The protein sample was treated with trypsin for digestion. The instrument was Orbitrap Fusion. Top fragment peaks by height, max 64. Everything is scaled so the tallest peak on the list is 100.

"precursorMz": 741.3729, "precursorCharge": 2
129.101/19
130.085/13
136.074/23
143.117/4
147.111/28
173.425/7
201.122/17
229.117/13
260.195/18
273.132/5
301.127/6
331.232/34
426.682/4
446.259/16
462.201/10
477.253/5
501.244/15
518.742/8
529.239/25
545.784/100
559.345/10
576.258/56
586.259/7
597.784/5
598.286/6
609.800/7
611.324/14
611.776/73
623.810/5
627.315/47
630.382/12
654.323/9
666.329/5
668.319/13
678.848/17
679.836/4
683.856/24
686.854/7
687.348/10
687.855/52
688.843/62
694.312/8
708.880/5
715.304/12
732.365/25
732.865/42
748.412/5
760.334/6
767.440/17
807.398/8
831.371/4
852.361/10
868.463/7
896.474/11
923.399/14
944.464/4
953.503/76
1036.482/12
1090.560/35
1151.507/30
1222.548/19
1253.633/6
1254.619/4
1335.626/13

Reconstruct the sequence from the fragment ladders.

The precursor appears at m/z 741.3729 with charge 2+; its neutral mass is 1480.731 Da.

We read the y series from the C-terminus, starting from water plus a proton (19.018):
y1 147.111: +128.093 = K
y2 260.195: +113.084 = L/I
y3 331.232: +71.037 = A
y4 446.259: +115.027 = D
y5 559.345: +113.086 = L/I
y6 630.382: +71.037 = A
y7 767.440: +137.058 = H
y8 896.474: +129.034 = E
y9 953.503: +57.029 = G
y10 1090.560: +137.057 = H
y11 1253.633: +163.073 = Y
Going from the last y ion to the whole peptide (MH+): 228.11 = possibly D + L/I, or E + V, or M + P, or N + N

Start at 1.007 (a proton) and follow the b series from the N-terminus:
b2 229.117: +228.110 = possibly D + L/I, or E + V, or M + P
b4 529.239: +300.122 = possibly H + Y, or N + W
b5 586.259: +57.020 = G
b6 715.304: +129.045 = E
b7 852.361: +137.057 = H
b8 923.399: +71.038 = A
b9 1036.482: +113.083 = L/I
b10 1151.507: +115.025 = D
b11 1222.548: +71.041 = A
b12 1335.626: +113.078 = L/I
What is left from the last b ion to MH+ less water: 128.10 = K

Result: <228.110>YHGEHALDALK, incomplete where a mass is shown. Read L as L or I.

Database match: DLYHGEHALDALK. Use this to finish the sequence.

228.110 = DL (calculated 228.111)
Total: 1480.731 Da calculated, 1480.731 Da from the precursor.

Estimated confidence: near certain, 99%
Ions assigned:
129.101,y1-H2O
130.085,y1-NH3
136.074,immonium Y
147.111,y1
201.122,a2
229.117,b2
260.195,y2
273.132,internal YH-CO
301.127,internal YH
331.232,y3
426.682,b7²⁺
446.259,y4
462.201,b8²⁺
477.253,y9²⁺
501.244,a4
518.742,b9²⁺
529.239,b4
545.784,y10²⁺
559.345,y5
576.258,b10²⁺
586.259,b5
611.776,b11²⁺
627.315,y11²⁺
630.382,y6
668.319,b12²⁺
683.856,y12²⁺
715.304,b6
732.365,p-H2O²⁺
732.865,p-NH3²⁺
767.440,y7
852.361,b7
896.474,y8
923.399,b8
953.503,y9
1036.482,b9
1090.560,y10
1151.507,b10
1222.548,b11
1253.633,y11
1335.626,b12